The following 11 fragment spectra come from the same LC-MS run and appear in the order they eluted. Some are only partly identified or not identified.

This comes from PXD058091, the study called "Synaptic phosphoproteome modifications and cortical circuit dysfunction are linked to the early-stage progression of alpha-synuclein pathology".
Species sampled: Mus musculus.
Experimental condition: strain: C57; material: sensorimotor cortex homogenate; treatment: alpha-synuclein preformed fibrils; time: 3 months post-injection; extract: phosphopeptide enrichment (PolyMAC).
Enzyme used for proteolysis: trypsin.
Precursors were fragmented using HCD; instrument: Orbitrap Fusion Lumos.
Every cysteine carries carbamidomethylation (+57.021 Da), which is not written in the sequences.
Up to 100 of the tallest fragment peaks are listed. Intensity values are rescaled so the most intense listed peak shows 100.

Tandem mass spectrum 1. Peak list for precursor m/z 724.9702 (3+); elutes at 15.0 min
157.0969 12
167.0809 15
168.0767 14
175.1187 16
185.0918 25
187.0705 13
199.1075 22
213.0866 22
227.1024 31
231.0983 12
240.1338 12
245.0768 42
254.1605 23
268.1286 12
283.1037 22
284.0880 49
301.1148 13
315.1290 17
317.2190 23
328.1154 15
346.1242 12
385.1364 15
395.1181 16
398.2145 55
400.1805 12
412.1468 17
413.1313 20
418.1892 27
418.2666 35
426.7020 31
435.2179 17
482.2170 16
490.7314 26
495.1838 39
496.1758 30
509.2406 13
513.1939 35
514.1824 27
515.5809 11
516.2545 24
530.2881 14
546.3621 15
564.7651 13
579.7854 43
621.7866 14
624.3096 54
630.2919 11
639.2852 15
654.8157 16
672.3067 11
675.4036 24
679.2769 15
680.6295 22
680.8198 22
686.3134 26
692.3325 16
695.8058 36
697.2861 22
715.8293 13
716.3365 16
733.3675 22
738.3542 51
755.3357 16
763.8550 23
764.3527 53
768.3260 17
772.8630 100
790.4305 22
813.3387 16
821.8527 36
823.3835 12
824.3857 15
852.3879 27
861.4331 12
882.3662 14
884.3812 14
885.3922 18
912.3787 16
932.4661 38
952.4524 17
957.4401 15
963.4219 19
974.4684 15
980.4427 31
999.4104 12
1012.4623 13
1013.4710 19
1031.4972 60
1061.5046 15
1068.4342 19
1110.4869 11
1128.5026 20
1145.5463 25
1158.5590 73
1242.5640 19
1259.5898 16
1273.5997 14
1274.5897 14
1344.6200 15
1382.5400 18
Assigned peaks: y3 +GLK = 317.22 | y4 +T = 418.27 | y5 +K = 546.36 | y6 +E = 675.40 | y7 +D = 790.43 | y15++ = 821.85 | b3 +QGD = 301.11 | y10-H3PO4 = 1031.50 | y10-H3PO4++ = 516.25 | y11-H3PO4 = 1145.55 | y12-H3PO4 = 1259.59 | y12-H3PO4++ = 630.29 | y13-H3PO4++ = 680.82 | y15-H3PO4++ = 772.86 | y15-NH3++ = 813.34 | y16-H3PO4++ = 823.38 | b2-H2O = 168.08 | b3-H2O = 283.10 | b3-NH3 = 284.09 | b4-H2O = 412.15 | b4-NH3 = 413.13 | b5-H2O = 513.19 | b5-NH3 = 514.18 | b7-H2O = 697.29 | b9-H2O = 912.38 | int DET-H2O = 328.12 | int DET = 346.12 | int PSTN = 400.18
Candidate: QGDETPSTNNGS[+79.9663]DDEKTGLK
Probability correct: 0.99
Explained intensity: 31%
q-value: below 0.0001
Organism: Mus musculus

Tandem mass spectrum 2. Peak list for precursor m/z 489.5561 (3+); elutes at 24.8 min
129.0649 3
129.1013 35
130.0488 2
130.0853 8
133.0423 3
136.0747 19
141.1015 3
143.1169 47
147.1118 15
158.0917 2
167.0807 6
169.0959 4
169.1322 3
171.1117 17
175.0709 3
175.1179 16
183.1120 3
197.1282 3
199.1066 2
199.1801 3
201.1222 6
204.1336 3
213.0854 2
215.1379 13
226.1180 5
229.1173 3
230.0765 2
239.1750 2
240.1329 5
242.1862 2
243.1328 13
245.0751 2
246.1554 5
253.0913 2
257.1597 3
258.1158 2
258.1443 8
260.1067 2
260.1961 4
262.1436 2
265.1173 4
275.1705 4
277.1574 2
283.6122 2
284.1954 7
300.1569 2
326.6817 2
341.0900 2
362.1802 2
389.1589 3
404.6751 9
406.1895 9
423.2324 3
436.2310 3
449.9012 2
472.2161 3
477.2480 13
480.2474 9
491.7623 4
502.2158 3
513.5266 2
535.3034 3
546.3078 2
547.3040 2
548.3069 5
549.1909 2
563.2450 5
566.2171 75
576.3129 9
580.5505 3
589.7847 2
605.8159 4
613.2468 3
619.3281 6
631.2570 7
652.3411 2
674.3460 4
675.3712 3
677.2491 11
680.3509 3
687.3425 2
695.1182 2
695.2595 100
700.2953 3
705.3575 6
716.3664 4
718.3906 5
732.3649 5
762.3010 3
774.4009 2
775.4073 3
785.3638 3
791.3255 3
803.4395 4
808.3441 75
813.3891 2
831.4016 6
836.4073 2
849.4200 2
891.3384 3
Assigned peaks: y1 +K = 147.11 | y2 +Q = 275.17 | y4 +AM = 477.25 | y5 +V = 576.31 | y6 +E = 705.36 | y7 +M = 836.41 | b4 = 502.22 | b5 +E = 631.26 | b6 +M = 762.30 | b7 +E = 891.34 | y1-H2O = 129.10 | y1-NH3 = 130.09 | y2-H2O = 257.16 | y2-NH3 = 258.14 | y6-H2O = 687.34 | b2-H2O = 226.12 | b5-H2O = 613.25
Candidate: DKEEEMEVAMQK
Probability correct: 0.90
Explained intensity: 17%
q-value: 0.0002
Organism: Mus musculus
Probable second peptide in the scan: GLLECCAR, charge 2, m/z 489.73; its peaks: b2 = 171.11 | y1 = 175.12 | y2 = 246.16 | b3 = 284.20 | y4 = 566.22 | y5 = 695.26 | y6 = 808.34

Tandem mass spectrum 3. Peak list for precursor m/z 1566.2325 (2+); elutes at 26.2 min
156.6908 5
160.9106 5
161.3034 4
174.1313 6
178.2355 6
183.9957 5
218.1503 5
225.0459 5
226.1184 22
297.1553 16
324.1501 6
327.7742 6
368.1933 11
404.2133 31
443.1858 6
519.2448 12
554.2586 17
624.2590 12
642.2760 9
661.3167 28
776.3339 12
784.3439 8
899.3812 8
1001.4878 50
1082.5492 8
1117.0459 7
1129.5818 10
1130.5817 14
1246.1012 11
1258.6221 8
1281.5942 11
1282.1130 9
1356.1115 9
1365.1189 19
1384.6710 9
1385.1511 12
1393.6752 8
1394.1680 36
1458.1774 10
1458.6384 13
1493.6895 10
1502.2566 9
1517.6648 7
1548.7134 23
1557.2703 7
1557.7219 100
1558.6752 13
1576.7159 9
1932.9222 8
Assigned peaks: y2 +AK = 218.15 | y4 +GE = 404.21 | y5 +D = 519.24 | y7 +AA = 661.32 | y8 +D = 776.33 | y10 +PK = 1001.49 | y11 +K = 1129.58 | y12 +E = 1258.62 | y21++ = 1117.05 | y27++ = 1393.68 | y28++ +E = 1458.18 | b4 = 443.19 | b6 +QA = 642.28 | b8 +AA = 784.34 | b9 +D = 899.38 | y27-H2O++ = 1384.67 | y27-NH3++ = 1385.15 | b6-H2O = 624.26 | b26-NH3++ = 1356.11 | precursor-NH3++ = 1557.72 | int PQ = 226.12 | int PQA = 297.16 | int PQAA = 368.19 | int PQAAAD = 554.26
Candidate: ESEPQAAADATEVKESTEEKPKDAADGEAK
Probability correct: 0.90
Explained intensity: 62%
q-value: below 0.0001
Organism: Mus musculus

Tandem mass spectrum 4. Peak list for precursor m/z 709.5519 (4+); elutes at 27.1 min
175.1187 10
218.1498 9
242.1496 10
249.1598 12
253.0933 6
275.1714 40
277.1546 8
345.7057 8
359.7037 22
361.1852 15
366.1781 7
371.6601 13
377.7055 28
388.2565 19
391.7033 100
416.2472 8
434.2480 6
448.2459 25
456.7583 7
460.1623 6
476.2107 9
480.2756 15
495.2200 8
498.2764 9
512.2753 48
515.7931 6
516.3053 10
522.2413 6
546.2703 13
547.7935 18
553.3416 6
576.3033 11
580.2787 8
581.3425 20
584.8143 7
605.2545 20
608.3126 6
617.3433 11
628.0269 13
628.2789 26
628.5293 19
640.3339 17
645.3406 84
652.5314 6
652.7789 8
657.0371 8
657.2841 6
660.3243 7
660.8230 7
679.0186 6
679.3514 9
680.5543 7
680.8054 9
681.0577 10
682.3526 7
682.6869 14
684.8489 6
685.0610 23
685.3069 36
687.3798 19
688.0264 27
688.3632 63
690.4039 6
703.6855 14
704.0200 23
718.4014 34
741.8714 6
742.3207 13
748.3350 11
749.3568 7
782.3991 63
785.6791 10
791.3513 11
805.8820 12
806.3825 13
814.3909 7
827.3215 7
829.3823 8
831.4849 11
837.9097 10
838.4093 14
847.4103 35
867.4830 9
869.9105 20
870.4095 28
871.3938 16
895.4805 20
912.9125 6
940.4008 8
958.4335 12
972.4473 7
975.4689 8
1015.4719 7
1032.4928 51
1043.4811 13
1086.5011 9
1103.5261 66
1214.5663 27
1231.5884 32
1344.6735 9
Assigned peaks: y1 +R = 175.12 | y3 +GE = 361.19 | y4 +D = 476.21 | y5 +E = 605.25 | y6 +H = 742.32 | y6++ = 371.66 | b3 +LDH = 366.18 | b4 +E = 495.22 | b5 +L = 608.31 | precursor-H3PO4++++ = 685.06 | precursor-H3PO4++++ M+1 = 685.31
Candidate: LDHELS[+79.9663]LDRESEAGTGSSEHEDGER
Probability correct: 0.25
Other candidates: LDHELSLDRESEAGTGSS[+79.9663]EHEDGER (0.20); LDHELSLDRESEAGT[+79.9663]GSSEHEDGER (0.20); LDHELSLDRESEAGTGS[+79.9663]SEHEDGER (0.15)
Positional isomers that this scan does not fully resolve.

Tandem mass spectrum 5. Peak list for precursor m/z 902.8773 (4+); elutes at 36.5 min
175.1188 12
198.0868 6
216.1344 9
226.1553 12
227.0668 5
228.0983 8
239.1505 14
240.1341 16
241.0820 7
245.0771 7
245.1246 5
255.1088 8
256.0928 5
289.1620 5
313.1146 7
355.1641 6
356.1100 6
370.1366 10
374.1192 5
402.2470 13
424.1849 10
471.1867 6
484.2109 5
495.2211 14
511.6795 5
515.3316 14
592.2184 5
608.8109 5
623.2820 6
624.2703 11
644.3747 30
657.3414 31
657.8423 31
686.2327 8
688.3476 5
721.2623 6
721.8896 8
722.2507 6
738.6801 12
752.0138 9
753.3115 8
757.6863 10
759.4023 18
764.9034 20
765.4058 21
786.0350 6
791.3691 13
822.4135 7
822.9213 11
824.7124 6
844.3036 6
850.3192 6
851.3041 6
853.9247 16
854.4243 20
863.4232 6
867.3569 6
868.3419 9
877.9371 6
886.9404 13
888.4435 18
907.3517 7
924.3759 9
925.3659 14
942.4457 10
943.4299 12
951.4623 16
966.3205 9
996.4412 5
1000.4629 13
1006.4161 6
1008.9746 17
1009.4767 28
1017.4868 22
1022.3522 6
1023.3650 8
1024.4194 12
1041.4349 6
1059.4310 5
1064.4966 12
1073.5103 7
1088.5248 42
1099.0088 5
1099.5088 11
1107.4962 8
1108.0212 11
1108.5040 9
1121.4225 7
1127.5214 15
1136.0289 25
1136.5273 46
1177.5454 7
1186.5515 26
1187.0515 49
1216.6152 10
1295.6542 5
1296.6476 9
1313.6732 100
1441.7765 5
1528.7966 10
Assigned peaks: y1 +R = 175.12 | y2 +N = 289.16 | y3 +L = 402.25 | y4 +I = 515.33 | y5 +E = 644.37 | y6 +D = 759.40 | y7 +E = 888.44 | y8 +E = 1017.49 | y9 +A = 1088.52 | y10 +K = 1216.62 | y10++ = 608.81 | y11 +P = 1313.67 | y11++ = 657.34 | y12 +K = 1441.78 | y13 +S = 1528.80 | y13++ = 764.90 | y14++ +D = 822.41 | y15++ +E = 886.94 | y16++ +E = 951.46 | y17++ +D = 1008.97 | b6++ = 370.14 | y8-NH3 = 1000.46 | y11-H2O = 1295.65 | y11-NH3 = 1296.65 | y15-H2O++ = 877.94 | y16-H2O++ = 942.45 | y18-NH3++ = 1064.50 | y20-H3PO4++ = 1136.03 | y21-H3PO4++ = 1186.55 | b2-H2O = 239.15 | b2-NH3 = 240.13 | b5-H2O = 592.22 | b6-H2O = 721.26 | b8-NH3 = 966.32 | b9-H2O = 1022.35 | b9-H2O++ = 511.68 | b10-H2O = 1121.42 | int SK = 216.13 | int KP = 226.16 | int ED-H2O = 227.07 | int ED = 245.08 | int EED-H2O = 356.11 | int EED = 374.12 | y11++ M+1 = 657.84 | y13++ M+1 = 765.41 | y14++ M+1 = 822.92 | y17++ M+1 = 1009.48 | y20-H3PO4++ M+1 = 1136.53 | y21-H3PO4++ M+1 = 1187.05
Candidate: QKS[+79.9663]DAEEDGVTGS[+79.9663]QDEEDSKPKAEEDEILNR
Probability correct: 0.95
Other candidates: QKS[+79.9663]DAEEDGVT[+79.9663]GSQDEEDSKPKAEEDEILNR (0.05)
Positional isomers that this scan does not fully resolve.
Explained intensity: 66%
Organism: Mus musculus

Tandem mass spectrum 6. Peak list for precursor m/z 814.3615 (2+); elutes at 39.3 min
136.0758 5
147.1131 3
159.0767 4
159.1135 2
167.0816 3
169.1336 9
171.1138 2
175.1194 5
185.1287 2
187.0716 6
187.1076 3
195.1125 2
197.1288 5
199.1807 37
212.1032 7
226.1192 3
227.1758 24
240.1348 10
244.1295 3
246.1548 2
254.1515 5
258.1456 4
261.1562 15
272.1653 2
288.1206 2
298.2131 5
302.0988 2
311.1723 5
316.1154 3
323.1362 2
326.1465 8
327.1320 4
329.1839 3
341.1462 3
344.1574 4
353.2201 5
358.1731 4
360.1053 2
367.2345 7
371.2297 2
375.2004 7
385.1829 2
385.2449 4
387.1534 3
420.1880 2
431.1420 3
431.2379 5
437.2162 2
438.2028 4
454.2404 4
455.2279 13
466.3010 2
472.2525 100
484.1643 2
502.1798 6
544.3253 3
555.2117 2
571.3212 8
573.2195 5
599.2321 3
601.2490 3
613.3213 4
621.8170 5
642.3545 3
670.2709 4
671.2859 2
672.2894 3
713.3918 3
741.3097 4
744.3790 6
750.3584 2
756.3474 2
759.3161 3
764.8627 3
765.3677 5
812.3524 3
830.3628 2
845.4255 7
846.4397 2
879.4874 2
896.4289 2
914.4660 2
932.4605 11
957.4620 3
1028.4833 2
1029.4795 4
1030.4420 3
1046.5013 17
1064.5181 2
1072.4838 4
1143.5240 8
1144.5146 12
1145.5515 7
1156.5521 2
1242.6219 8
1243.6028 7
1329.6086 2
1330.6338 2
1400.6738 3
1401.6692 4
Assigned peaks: y1 +R = 175.12 | y2 +A = 246.15 | y4 +GQ = 431.24 | y5 +I = 544.33 | y9 = 1030.44 | b2 +GE = 187.07 | b3 +T = 288.12 | y7-H3PO4 = 744.38 | y8-H3PO4 = 845.43 | y9-H3PO4 = 932.46 | y10-H3PO4 = 1046.50 | y12-H3PO4 = 1242.62 | y12-H3PO4++ = 621.82 | a2 = 159.08 | precursor-H3PO4++ = 765.37
Candidate: GETPVNSTMS[+79.9663]IGQAR
Probability correct: 0.85
Other candidates: GETPVNST[+79.9663]MSIGQAR (0.10)
Positional isomers that this scan does not fully resolve.
Explained intensity: 15%
Organism: Mus musculus
Probable second peptide in the scan: LIASVADDEAAVPNNK, charge 2, m/z 813.92; its peaks: y1 = 147.11 | b2 = 227.18 | y2 = 261.16 | b3 = 298.21 | y3 = 375.20 | b4 = 385.24 | y4 = 472.25 | y5 = 571.32 | y6 = 642.35 | y7 = 713.39 | y9 = 957.46 | y11 = 1143.52 | y14 = 1400.67

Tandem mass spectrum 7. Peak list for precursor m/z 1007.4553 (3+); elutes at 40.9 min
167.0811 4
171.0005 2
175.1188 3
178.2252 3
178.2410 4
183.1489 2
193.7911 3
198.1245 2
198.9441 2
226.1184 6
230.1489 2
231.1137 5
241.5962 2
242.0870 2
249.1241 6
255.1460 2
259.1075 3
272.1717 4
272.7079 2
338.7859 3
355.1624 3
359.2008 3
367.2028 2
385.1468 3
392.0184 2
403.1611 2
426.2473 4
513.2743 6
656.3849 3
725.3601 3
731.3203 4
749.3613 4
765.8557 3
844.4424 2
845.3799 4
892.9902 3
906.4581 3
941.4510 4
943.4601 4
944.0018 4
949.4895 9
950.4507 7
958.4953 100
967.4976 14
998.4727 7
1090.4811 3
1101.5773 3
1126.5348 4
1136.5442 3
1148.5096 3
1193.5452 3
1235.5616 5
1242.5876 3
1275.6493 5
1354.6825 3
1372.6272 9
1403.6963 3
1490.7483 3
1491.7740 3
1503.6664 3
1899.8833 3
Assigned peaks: y7 = 906.46 | y10 +AEE = 1235.56 | y11 +H = 1372.63 | y12 +M = 1503.67 | y13++ +W = 845.38 | y15 +PI = 1899.88 | y15++ = 950.45 | y19++ = 1193.55 | y15-H2O++ = 941.45 | b2-H2O = 259.11 | b4-H2O = 403.16 | a2 = 249.12
Candidate: EFGSVDDENKPIWMHAEEREECKGK
Probability correct: 0.90
Explained intensity: 16%
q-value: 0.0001
Organism: Mus musculus

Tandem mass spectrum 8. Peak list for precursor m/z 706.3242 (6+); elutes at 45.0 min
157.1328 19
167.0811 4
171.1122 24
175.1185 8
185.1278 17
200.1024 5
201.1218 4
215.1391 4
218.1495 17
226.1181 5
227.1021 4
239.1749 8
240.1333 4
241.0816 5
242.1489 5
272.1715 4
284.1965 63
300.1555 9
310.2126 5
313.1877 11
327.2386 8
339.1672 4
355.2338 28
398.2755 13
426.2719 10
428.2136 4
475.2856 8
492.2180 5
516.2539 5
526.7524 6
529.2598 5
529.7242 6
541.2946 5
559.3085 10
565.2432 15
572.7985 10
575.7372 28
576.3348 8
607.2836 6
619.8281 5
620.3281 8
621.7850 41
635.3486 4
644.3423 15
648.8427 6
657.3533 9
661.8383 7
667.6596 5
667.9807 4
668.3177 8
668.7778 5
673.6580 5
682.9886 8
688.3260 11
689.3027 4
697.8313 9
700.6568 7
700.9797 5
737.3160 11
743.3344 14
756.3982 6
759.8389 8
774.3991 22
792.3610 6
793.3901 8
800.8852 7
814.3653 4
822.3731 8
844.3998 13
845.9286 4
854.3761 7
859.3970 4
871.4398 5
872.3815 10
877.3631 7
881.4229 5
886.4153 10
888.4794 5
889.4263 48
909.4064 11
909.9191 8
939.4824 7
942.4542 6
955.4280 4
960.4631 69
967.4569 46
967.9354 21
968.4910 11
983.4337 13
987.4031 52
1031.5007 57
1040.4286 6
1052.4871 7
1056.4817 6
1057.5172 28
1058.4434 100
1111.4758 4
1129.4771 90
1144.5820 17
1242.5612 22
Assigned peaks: y1 +R = 175.12 | y8 = 960.46 | y9 +P = 1057.52 | y9++ = 529.26 | y11++ +HK = 661.84 | y13++ +YD = 800.89 | y14++ +S = 844.40 | y15++ +M = 909.92 | y17+++ +LD = 682.99 | b2 +QL = 242.15 | b3 +I = 355.23 | y8-H2O = 942.45 | a3 = 327.24
Candidate: QLIVANAGDS[+79.9663]RCVVS[+79.9663]EAGKALDMSYDHKPEDEVELAR
Probability correct: 0.85
Explained intensity: 15%
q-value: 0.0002
Organism: Mus musculus

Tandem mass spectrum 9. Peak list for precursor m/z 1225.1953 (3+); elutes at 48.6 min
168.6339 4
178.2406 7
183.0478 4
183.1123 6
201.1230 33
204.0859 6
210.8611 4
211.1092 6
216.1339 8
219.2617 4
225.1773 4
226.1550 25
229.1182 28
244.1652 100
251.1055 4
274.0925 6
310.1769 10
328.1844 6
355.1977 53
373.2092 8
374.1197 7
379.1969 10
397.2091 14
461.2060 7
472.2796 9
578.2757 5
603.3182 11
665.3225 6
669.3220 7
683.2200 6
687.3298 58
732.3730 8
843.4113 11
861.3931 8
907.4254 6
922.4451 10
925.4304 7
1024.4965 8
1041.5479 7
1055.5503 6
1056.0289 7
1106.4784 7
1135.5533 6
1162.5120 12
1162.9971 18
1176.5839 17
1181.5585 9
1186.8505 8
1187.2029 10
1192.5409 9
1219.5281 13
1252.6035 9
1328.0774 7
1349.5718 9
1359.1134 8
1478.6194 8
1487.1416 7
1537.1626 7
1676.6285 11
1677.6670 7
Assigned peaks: y2 +PK = 244.17 | y3 +E = 373.21 | y4 +V = 472.28 | y5 +M = 603.32 | y6 +E = 732.37 | y7 +E = 861.39 | b2 +EV = 229.12 | b3 +V = 328.18 | b5 +SY = 578.28 | b6 +S = 665.32 | b7++ +K = 397.21 | b8 +E = 922.45 | b11 +TQT = 1252.60 | b20++ = 1163.00 | b23++ +DEE = 1349.57 | y2-H2O = 226.16 | y3-H2O = 355.20 | y14-H3PO4 = 1676.63 | y20-H3PO4++ = 1162.51 | b2-H2O = 211.11 | b3-H2O = 310.18 | b26-H3PO4++ = 1487.14 | a2 = 201.12 | precursor-H3PO4+++ = 1192.54 | precursor-NH3+++ = 1219.53 | int SK = 216.13 | int EED = 374.12 | int YSK = 379.20
Candidate: EVVSYSKETQTPLATHQS[+79.9663]EEDEEDEEMVEPK
Probability correct: 0.75
Other candidates: EVVSYSKETQTPLAT[+79.9663]HQSEEDEEDEEMVEPK (0.15)
Positional isomers that this scan does not fully resolve.
Organism: Mus musculus

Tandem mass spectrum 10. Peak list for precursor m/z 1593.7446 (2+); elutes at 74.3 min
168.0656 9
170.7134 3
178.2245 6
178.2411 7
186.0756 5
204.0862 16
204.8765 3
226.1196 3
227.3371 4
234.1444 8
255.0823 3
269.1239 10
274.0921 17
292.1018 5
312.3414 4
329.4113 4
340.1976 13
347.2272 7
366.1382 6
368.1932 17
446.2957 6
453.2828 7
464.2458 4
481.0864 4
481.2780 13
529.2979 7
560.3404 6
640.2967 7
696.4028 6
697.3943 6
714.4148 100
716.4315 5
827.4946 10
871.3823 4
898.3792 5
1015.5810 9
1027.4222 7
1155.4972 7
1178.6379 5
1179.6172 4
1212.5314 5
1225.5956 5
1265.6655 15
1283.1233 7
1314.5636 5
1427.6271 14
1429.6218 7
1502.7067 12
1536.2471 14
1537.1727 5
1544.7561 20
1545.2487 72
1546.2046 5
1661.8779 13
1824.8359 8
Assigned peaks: y2 +SK = 234.14 | y3 +I = 347.23 | y4 +V = 446.30 | y5 +N = 560.34 | y7 +PG = 714.41 | y8 +L = 827.49 | y10 +ST = 1015.58 | y11 +Y = 1178.64 | y12 +S = 1265.67 | y16 = 1661.88 | y28++ = 1537.17 | y7-H2O = 696.40 | y7-NH3 = 697.39 | b6-H3PO4 = 640.30 | b8-H3PO4 = 898.38 | b9-H3PO4 = 1027.42 | b10-H3PO4 = 1155.50 | b11-H3PO4 = 1212.53 | b13-H3PO4 = 1427.63 | precursor-H3PO4++ = 1544.76 | int PGN = 269.12 | int PGNV = 368.19 | int PGNVI = 481.28 | precursor-H3PO4++ M+1 = 1545.25
Candidate: IS[+79.9663]LNDDEEEKGTNPEGLSYSTLPGNVISK
Probability correct: 0.98
Explained intensity: 64%
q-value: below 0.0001

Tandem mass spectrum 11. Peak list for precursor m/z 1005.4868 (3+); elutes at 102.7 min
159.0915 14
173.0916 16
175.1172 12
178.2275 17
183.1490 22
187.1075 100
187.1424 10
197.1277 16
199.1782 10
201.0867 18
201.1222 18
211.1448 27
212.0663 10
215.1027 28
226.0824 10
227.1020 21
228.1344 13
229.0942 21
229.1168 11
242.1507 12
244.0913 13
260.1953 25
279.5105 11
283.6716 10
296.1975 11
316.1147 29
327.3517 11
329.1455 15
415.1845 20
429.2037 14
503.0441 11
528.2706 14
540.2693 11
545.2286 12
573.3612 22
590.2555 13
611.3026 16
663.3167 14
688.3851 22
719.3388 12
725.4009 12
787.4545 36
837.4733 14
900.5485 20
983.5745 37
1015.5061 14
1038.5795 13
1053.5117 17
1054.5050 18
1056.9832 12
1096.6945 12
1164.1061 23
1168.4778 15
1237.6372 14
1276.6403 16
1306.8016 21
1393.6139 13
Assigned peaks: y2 +IK = 260.20 | y3++ +I = 187.14 | y5 +EA = 573.36 | y6 +D = 688.39 | y7 +V = 787.45 | y8 +L = 900.55 | b2 +DV = 215.10 | b3 +N = 329.15 | b5 +NF = 590.26 | y9-H3PO4 = 983.57 | y12-H3PO4 = 1306.80 | y20-H3PO4++ = 1164.11 | y21-H3PO4++ = 1237.64 | a2 = 187.11 | int DEA = 316.11 | int VDEA = 415.18
Candidate: DVNNFDQDFTREEPILT[+79.9663]LVDEAIIK
Probability correct: 0.98
Explained intensity: 43%
Organism: Mus musculus